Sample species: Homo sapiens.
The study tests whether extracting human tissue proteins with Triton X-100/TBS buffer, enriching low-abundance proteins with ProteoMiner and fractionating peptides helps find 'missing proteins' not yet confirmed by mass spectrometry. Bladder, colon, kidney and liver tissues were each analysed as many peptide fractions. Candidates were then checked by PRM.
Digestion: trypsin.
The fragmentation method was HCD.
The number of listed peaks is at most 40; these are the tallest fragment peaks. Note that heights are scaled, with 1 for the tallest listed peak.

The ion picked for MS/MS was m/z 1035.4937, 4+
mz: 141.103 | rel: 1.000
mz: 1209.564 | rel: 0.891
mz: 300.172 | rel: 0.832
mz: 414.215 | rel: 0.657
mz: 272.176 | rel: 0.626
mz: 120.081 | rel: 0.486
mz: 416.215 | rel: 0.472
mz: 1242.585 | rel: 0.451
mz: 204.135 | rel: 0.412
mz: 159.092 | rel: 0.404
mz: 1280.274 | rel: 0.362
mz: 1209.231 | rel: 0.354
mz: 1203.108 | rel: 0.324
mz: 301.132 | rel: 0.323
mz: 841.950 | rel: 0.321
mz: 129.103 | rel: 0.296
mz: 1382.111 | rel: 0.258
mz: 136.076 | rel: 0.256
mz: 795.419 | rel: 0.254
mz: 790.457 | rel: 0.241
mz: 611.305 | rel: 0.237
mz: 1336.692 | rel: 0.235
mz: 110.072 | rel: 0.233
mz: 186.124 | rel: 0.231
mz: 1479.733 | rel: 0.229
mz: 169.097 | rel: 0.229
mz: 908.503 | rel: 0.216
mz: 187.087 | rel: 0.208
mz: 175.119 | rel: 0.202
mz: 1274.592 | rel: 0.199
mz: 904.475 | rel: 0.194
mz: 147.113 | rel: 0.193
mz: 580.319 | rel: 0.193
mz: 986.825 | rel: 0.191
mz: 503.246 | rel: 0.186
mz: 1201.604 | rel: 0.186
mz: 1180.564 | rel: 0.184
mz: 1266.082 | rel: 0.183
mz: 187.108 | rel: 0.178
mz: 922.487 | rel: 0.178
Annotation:
y1 +K	147.113
y2 +G	204.135
y4 +PD	416.215
y5 +S	503.246
y24^2	1266.082
y34^3	1209.231
y36^3 +NV	1280.274
b2 +IW	300.172
b3 +N	414.215
y1-H2O	129.103
y2-H2O	186.124
y2-NH3	187.108
a2	272.176
internal-AP-CO	141.103
internal-AP	169.097
internal-WN	301.132
immonium H	110.072
immonium F	120.081
immonium W	159.092
y34^3 M+1	1209.564
Sequence: IWNVSNGELLHLC[Carbamidomethyl]APLSEEGAATHGGWVTDLC[Carbamidomethyl]FSPDGK at M+1 [tentative]